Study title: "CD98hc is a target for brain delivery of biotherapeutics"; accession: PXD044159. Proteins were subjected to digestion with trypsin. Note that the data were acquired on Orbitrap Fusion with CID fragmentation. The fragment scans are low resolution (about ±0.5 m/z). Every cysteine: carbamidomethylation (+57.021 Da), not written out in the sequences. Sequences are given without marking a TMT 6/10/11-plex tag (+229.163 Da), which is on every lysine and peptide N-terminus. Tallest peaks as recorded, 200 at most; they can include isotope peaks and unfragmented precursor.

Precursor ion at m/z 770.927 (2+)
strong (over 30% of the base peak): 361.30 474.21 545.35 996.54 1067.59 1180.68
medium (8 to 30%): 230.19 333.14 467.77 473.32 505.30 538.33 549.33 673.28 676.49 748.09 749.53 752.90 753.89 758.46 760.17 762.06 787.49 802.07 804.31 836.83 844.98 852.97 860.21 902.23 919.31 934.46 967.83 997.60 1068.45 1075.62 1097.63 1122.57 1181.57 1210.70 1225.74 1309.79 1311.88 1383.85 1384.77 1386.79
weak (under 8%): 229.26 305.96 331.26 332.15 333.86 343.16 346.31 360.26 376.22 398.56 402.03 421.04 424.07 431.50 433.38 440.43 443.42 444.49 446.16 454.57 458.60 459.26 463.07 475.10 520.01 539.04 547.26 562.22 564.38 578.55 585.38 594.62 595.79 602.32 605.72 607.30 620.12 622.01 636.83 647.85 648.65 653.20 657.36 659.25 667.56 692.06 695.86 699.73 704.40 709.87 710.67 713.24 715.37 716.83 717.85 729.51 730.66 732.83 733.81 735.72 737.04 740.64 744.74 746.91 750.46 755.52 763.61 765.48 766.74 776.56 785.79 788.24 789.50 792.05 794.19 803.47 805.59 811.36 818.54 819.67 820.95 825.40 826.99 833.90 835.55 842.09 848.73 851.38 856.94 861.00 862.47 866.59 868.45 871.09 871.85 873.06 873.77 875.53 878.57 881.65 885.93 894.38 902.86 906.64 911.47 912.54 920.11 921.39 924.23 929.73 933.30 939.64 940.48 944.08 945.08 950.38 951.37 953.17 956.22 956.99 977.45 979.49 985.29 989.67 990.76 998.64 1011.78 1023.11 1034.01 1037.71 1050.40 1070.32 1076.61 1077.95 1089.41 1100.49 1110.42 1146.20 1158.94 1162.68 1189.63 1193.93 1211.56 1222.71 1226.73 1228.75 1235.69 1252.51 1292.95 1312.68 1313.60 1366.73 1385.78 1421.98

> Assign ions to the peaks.
- y3 +VGR, 331.26
- y5 +YI, 607.30
- y7 +NF, 868.45
- y9 +GA, 996.54
- y10 +A, 1067.59
- y11 +I, 1180.68
- b1 +M, 361.30
- b2 +I, 474.21
- b3 +A, 545.35
- b4 +G, 602.32
- b5 +A, 673.28
- b6 +N, 787.49
- b7 +F, 934.46
- b8 +Y, 1097.63
- b9 +I, 1210.70
- b10 +V, 1309.79
- b11 +G, 1366.73
- a1, 333.14
- prec-H2O++, 762.06
- b2 M+1, 475.10
- y9 M+1, 997.60
- y10 M+1, 1068.45
- y11 M+1, 1181.57
- b9 M+1, 1211.56

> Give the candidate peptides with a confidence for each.
#1 MIAGANFYIVGR (very high, 99%)

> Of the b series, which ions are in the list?
b1, b2, b3, b4, b5, b6, b7, b8, b9, b10 and b11.

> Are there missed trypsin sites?
None present.

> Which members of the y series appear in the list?
y3, y5, y7, y9, y10 and y11.

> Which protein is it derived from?
Bifunctional 3'-phosphoadenosine 5'-phosphosulfate synthase 2 (PAPSS2, O95340), residues 501 to 512.